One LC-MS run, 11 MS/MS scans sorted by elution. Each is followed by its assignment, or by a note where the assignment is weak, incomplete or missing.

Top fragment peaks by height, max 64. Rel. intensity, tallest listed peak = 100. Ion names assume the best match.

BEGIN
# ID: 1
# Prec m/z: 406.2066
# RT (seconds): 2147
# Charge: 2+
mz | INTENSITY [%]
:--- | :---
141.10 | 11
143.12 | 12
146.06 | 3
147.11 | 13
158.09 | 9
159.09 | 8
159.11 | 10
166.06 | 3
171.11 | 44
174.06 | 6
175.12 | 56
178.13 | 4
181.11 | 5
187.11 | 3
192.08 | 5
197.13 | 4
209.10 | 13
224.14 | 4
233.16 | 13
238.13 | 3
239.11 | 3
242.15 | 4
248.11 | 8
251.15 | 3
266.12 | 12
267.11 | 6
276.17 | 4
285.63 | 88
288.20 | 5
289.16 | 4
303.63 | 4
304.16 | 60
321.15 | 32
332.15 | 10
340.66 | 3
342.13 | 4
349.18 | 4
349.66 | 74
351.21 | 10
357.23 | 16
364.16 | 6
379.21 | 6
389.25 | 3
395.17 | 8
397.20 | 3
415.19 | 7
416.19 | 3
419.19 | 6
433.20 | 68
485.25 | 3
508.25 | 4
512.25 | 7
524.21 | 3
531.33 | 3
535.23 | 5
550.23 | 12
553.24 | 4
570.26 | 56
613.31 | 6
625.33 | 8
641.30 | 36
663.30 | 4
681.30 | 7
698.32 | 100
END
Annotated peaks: 143.12 -> a2 | 158.09 -> y1-NH3 | 171.11 -> b2 | 175.12 -> y1 | 181.11 -> int. AH-CO | 209.10 -> int. AH | 224.14 -> b3-H2O | 239.11 -> int. HE-CO | 242.15 -> b3 | 266.12 -> int. GAH | 267.11 -> int. HE | 285.63 -> y4++ | 304.16 -> y2 | 321.15 -> y5++ | 340.66 -> y6-H2O++ | 349.66 -> y6++ | 351.21 -> a4 | 379.21 -> b4 | 395.17 -> int. GAHE | 397.20 -> parent-H2O++ | 415.19 -> y3-H2O | 433.20 -> y3 | 508.25 -> b5 | 553.24 -> y4-NH3 | 570.26 -> y4 | 641.30 -> y5 | 681.30 -> y6-NH3 | 698.32 -> y6
Ranking:
* LGAHEER (near certain, 99%)
Mods: none
Cleavages seen: 6 of 6

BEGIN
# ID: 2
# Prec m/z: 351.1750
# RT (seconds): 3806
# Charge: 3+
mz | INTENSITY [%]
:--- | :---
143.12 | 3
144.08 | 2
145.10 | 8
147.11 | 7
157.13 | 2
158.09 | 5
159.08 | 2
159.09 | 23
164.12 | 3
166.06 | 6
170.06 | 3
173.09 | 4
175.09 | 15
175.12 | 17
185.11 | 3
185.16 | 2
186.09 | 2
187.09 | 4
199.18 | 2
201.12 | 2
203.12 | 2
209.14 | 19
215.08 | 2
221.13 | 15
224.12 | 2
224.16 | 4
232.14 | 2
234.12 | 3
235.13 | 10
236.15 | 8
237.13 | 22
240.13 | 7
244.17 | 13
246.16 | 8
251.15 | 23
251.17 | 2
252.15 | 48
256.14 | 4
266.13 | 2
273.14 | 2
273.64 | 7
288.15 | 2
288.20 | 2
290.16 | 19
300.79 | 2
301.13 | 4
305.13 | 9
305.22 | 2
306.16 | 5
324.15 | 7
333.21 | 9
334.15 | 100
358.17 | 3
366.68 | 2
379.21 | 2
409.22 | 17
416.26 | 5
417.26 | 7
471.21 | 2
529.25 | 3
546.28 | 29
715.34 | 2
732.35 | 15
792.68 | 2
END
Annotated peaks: 145.10 -> a2 | 158.09 -> y1-NH3 | 159.09 -> W immonium | 173.09 -> b2 | 175.12 -> y1 | 246.16 -> y2 | 273.64 -> y4++ | 358.17 -> y5-NH3++ | 366.68 -> y5++ | 409.22 -> y3 | 471.21 -> int. FWH | 529.25 -> y4-NH3 | 546.28 -> y4 | 732.35 -> y5
Ranking:
* ATFWHYAR (near certain, 99%)
Mods: none
Cleavages seen: 6 of 7

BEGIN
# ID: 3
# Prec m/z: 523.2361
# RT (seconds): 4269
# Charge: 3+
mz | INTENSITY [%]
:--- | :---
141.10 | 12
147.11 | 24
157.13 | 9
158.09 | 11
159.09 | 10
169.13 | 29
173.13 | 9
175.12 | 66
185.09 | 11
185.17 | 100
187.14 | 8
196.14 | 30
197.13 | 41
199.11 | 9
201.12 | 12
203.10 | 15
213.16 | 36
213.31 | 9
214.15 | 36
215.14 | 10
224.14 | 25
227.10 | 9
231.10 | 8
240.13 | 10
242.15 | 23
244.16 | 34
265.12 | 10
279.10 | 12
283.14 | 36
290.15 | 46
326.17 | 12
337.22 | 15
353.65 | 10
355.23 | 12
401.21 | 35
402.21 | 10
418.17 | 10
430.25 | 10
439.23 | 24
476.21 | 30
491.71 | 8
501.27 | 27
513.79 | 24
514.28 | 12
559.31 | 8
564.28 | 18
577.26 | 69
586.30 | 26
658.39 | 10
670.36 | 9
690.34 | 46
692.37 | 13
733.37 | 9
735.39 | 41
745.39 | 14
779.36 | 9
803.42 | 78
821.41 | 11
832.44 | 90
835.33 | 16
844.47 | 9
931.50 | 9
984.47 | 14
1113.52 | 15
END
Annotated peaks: 158.09 -> y1-NH3 | 175.12 -> y1 | 353.65 -> b6++ | 418.17 -> b7++ | 439.23 -> y3 | 491.71 -> b8++ | 577.26 -> b5 | 586.30 -> y4 | 733.37 -> y5 | 835.33 -> b7
Ranking:
* HN[Ammonia-loss]GREEEFFTYR (likely, 70%)

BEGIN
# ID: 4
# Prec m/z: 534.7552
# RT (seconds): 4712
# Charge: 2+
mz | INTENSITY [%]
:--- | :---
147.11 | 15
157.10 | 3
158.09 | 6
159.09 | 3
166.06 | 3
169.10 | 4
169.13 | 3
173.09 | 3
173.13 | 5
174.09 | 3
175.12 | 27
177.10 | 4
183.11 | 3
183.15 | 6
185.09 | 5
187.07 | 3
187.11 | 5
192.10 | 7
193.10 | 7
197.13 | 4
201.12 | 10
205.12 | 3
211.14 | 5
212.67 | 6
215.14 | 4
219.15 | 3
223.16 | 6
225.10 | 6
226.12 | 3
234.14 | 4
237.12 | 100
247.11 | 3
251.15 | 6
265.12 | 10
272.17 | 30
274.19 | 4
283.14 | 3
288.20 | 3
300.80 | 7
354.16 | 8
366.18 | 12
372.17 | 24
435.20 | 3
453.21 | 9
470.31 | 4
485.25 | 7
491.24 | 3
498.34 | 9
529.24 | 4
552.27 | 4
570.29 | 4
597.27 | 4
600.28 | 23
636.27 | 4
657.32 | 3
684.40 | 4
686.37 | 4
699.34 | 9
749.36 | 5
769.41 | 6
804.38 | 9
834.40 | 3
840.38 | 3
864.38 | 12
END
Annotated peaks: 187.11 -> y2-H2O | 205.12 -> y2 | 237.12 -> a2 | 247.11 -> b2-H2O | 265.12 -> b2 | 354.16 -> int. FSH-H2O | 366.18 -> b6-H2O++ | 372.17 -> int. FSH | 453.21 -> int. SHID | 552.27 -> y5-H2O | 570.29 -> y5 | 636.27 -> b5 | 657.32 -> y6 | 749.36 -> b6 | 804.38 -> y7 | 864.38 -> b7
Ranking:
* TYFSHIDVS (near certain, 99%)
Mods: none
Cleavages seen: 6 of 8

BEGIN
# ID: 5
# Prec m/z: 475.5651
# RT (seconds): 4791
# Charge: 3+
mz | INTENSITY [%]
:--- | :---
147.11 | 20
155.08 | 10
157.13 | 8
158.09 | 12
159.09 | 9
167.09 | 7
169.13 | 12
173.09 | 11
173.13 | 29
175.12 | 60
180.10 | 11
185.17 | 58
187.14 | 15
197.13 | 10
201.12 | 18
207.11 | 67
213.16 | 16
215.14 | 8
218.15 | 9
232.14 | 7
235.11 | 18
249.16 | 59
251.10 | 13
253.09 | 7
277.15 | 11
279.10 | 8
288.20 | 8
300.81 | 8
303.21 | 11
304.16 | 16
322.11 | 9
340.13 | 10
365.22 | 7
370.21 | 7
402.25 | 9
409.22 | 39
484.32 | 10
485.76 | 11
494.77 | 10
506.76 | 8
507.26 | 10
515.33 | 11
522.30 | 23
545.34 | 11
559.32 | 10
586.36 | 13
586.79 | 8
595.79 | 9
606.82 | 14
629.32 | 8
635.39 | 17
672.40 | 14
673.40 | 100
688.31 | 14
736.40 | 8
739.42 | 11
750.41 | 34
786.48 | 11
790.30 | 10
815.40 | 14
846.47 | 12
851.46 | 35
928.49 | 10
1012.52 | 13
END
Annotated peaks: 158.09 -> y1-NH3 | 175.12 -> y1 | 207.11 -> a2 | 322.11 -> int. SN[Deamidated]H-H2O | 340.13 -> int. SN[Deamidated]H | 409.22 -> y3 | 485.76 -> y8-H2O++ | 494.77 -> y8++ | 522.30 -> y4 | 586.79 -> y10-H2O++ | 595.79 -> y10++ | 635.39 -> y5 | 750.41 -> y6 | 790.30 -> b7 | 851.46 -> y7
Ranking:
* AYSN[Deamidated]HTDIISFR (very likely, 95%)
Mods: deamidation on N4
Cleavages seen: 8 of 11

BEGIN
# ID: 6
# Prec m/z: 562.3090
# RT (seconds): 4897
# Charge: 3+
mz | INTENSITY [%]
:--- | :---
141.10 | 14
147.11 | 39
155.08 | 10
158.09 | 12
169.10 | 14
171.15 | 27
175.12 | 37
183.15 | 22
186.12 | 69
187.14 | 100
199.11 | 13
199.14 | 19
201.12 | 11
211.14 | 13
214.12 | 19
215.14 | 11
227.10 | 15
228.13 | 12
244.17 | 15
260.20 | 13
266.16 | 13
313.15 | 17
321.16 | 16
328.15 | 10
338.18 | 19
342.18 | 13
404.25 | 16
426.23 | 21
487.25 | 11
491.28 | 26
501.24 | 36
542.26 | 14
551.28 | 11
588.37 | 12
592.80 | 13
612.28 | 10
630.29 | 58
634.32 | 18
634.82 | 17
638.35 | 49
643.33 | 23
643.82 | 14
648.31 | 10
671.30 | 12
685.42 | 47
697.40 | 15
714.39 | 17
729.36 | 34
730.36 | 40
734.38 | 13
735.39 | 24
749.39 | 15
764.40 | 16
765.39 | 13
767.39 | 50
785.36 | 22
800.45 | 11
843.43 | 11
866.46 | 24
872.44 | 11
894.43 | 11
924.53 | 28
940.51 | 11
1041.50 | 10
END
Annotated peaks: 147.11 -> y1 | 187.14 -> y3++ | 215.14 -> b2 | 244.17 -> y4++ | 260.20 -> y2 | 313.15 -> int. PTN | 426.23 -> int. PTNL | 588.37 -> y5 | 685.42 -> y6 | 735.39 -> y12++ | 800.45 -> y7 | 866.46 -> b7-H2O
Ranking:
* TIHKQEFDPTNLIK as its M+1 isotope (near certain, 99%)
Mods: none
Cleavages seen: 8 of 13

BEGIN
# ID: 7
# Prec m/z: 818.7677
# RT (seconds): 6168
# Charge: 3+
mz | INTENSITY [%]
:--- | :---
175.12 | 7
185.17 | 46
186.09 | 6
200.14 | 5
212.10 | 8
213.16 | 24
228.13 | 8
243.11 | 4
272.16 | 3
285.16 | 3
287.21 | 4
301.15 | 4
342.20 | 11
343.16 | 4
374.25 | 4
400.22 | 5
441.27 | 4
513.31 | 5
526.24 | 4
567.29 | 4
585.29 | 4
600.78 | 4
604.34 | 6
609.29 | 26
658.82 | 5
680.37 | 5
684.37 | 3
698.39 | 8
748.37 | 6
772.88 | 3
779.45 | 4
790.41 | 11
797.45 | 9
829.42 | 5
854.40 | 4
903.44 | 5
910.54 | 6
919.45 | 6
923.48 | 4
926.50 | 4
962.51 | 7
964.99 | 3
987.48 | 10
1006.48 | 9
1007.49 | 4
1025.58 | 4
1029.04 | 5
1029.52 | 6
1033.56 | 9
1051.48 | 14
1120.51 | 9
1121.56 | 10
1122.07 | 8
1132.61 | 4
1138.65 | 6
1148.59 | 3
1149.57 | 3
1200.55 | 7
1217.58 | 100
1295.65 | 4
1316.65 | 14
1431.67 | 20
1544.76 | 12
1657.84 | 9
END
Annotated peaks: 185.17 -> a2 | 186.09 -> int. GQ | 200.14 -> int. AK | 212.10 -> int. PN | 213.16 -> b2 | 243.11 -> int. GQG | 285.16 -> int. VGQ | 301.15 -> int. GATA | 342.20 -> int. LLD | 441.27 -> int. VLLD | 600.78 -> y11-NH3++ | 604.34 -> y5 | 609.29 -> y11++ | 658.82 -> y12++ | 680.37 -> b8-H2O | 698.39 -> b8 | 772.88 -> y14++ | 779.45 -> b9-H2O | 790.41 -> y7 | 797.45 -> b9 | 829.42 -> y15++ | 910.54 -> b10 | 919.45 -> y8 | 964.99 -> y18++ | 1006.48 -> y9 | 1029.04 -> y20++ | 1120.51 -> y10 | 1121.56 -> y22++ | 1138.65 -> b12 | 1200.55 -> y11-NH3 | 1217.58 -> y11 | 1316.65 -> y12 | 1431.67 -> y13 | 1544.76 -> y14 | 1657.84 -> y15
Ranking:
* LVGQGATAVLLDVPNSEGET[Formyl]EAKK (very likely, 85%)
Mods: formylation on T20
Cleavages seen: 14 of 23

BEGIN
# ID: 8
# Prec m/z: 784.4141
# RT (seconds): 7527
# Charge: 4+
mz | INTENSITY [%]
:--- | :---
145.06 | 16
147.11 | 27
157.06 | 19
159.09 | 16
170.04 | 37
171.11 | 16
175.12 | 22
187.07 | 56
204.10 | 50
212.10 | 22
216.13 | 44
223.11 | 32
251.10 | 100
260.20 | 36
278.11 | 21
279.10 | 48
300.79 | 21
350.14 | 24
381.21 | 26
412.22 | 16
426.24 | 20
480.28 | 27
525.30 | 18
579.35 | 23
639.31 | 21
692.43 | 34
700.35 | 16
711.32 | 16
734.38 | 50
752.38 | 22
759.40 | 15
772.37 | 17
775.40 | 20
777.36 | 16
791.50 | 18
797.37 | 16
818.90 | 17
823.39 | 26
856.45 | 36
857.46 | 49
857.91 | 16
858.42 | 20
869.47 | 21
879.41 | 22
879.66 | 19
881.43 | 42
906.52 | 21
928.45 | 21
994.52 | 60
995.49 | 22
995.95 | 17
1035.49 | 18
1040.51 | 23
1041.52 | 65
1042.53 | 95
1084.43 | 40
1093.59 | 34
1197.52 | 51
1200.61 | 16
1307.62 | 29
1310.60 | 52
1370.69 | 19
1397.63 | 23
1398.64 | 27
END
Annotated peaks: 147.11 -> y1 | 159.09 -> W immonium | 381.21 -> y3 | 480.28 -> y4 | 579.35 -> y5 | 692.43 -> y6 | 700.35 -> b6 | 752.38 -> y27++++ | 772.37 -> b13-NH3++ | 791.50 -> y7 | 906.52 -> y8 | 928.45 -> b8
Ranking:
* KGDHYVLN[Deamidated]GNKFWITNGPDADVLVVYAK (toss-up, 45%)
* KGDHYVLNGNKFWITNGPDADVLVVYAK as its M+1 isotope (long shot, 35%)
* KGDHYVLNGNKFWITN[Deamidated]GPDADVLVVYAK (long shot, 5%)

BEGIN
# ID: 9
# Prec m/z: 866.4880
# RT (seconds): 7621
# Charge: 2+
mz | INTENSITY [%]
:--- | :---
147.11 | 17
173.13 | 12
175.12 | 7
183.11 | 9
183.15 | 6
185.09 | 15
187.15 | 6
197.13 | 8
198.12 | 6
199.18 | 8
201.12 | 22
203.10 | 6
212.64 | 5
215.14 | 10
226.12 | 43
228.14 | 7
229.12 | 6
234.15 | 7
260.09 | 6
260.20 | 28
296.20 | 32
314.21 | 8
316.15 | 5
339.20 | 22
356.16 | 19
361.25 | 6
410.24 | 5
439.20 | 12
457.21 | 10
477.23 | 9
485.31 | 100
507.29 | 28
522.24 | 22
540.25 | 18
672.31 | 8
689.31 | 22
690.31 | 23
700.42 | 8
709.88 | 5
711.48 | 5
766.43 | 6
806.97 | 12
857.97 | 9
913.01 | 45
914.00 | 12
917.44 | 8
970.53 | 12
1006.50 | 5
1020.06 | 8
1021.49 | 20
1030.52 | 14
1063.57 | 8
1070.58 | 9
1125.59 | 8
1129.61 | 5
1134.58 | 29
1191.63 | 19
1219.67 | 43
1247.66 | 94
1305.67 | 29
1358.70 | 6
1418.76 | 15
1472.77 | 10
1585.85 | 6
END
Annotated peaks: 147.11 -> y1 | 173.13 -> a2 | 183.11 -> b2-H2O | 187.15 -> int. TI-CO | 197.13 -> int. TI-H2O | 198.12 -> int. PQ-CO | 201.12 -> b2 | 215.14 -> int. TI | 226.12 -> int. PQ | 228.14 -> int. LN | 260.20 -> y2 | 296.20 -> b3-H2O | 314.21 -> b3 | 339.20 -> int. IPQ | 485.31 -> y4 | 709.88 -> y13++ | 711.48 -> y6 | 766.43 -> y14++ | 857.97 -> parent-NH3++ | 1021.49 -> b10 | 1063.57 -> y9 | 1134.58 -> b11 | 1191.63 -> y11 | 1219.67 -> a12 | 1247.66 -> b12 | 1305.67 -> y12 | 1418.76 -> y13 | 1472.77 -> b14 | 1585.85 -> b15
Ranking:
* VTILNGASQDLIPQLK with a sodium ion in place of a proton (+21.982 Da); the site is not settled (very likely, 90%)

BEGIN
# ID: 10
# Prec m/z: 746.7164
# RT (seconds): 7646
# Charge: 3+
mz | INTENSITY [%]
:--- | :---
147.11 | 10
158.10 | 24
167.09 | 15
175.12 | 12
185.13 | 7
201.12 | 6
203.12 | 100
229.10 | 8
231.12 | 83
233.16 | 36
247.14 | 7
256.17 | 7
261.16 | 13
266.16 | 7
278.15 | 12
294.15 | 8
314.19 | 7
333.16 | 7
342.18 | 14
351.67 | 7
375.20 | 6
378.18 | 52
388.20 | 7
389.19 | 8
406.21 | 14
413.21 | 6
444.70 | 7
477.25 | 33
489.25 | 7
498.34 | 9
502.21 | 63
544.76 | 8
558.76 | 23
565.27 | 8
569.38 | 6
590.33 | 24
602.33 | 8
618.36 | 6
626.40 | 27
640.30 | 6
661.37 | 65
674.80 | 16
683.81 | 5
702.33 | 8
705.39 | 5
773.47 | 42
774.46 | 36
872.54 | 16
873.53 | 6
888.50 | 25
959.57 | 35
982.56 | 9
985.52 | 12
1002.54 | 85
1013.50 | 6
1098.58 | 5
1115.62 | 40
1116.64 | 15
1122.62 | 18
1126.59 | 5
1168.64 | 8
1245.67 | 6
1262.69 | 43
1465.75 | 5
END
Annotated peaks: 167.09 -> a1 | 175.12 -> y1 | 256.17 -> int. VVG | 266.16 -> a2 | 294.15 -> b2 | 351.67 -> b6++ | 375.20 -> int. VFGA | 378.18 -> b7-H2O++ | 444.70 -> b8++ | 498.34 -> y4 | 502.21 -> b9++ | 558.76 -> b10++ | 565.27 -> b5 | 569.38 -> y5 | 618.36 -> y11++ | 626.40 -> y6 | 640.30 -> b11++ | 674.80 -> b12-H2O++ | 683.81 -> b12++ | 702.33 -> b6 | 773.47 -> y7 | 872.54 -> y8 | 959.57 -> y9 | 1013.50 -> y19-H2O++ | 1122.62 -> y10 | 1465.75 -> y13
Ranking:
* H[Carbamidomethyl]VVGDHADDLYSVFGAPILR (toss-up, 55%)
* [Carbamidomethyl]-HVVGDHADDLYSVFGAPILR (long shot, 15%)

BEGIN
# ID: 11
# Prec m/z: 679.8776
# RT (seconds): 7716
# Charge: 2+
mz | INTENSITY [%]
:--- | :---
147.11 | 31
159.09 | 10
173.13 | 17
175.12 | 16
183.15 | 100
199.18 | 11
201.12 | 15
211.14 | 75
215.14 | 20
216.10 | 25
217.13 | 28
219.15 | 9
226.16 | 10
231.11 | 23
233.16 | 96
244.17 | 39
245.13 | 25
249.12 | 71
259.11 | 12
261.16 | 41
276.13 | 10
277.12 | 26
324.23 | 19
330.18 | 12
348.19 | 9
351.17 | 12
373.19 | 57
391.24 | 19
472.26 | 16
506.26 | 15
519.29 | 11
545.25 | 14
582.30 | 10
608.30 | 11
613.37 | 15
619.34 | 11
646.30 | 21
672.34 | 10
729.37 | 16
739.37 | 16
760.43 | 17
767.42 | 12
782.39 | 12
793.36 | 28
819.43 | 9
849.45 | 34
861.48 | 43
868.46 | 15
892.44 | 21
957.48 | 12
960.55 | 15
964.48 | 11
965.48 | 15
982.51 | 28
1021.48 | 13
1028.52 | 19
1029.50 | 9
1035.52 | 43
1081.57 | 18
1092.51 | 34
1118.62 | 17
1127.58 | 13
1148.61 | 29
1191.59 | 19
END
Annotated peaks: 147.11 -> y1 | 159.09 -> W immonium | 183.15 -> a2 | 211.14 -> b2 | 324.23 -> b3 | 608.30 -> y5 | 849.45 -> y8 | 1035.52 -> y9 | 1148.61 -> y10
Ranking:
* PIIWGLAFQGEK (likely, 65%)

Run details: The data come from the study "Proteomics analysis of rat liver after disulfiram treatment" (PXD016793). The specimen is from Rattus norvegicus. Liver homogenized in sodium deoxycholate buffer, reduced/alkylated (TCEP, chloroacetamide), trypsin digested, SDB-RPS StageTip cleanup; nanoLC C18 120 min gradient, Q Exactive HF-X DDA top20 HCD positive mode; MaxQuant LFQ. The sample: strain: Sprague-Dawley; material: liver; treatment: disulfiram; dose: 100 mg/kg body weight; medium: standard diet; time: 12 weeks. The digesting enzyme was trypsin. MS/MS fragmentation: HCD.